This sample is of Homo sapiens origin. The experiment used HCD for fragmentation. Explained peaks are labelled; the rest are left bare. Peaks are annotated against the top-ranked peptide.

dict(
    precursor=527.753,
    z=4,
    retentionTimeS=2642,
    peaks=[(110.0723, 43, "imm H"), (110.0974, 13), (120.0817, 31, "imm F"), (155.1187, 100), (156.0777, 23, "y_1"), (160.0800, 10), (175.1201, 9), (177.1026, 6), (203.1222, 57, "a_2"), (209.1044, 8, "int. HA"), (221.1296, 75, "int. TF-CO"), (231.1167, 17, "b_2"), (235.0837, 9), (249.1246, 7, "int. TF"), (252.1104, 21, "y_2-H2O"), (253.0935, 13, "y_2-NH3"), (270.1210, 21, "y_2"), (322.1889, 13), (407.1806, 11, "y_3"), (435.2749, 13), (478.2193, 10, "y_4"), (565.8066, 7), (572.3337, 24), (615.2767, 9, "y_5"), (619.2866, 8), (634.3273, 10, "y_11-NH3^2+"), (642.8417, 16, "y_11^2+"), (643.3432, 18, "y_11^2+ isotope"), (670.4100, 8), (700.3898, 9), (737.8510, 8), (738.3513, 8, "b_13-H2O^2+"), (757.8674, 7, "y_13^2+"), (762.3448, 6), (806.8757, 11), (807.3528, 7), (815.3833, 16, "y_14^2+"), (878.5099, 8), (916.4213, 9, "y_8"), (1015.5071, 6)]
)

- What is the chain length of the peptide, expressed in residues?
  It has 18 residues.

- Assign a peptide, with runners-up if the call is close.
  #1 VMTFDDDIRVPFGHAHNH	high

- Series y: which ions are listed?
  y1, y2, y3, y4, y5, y8, y11, y13 and y14.

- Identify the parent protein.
  Armadillo repeat-containing protein 6 (ARMC6, Q6NXE6), residues 248 to 265.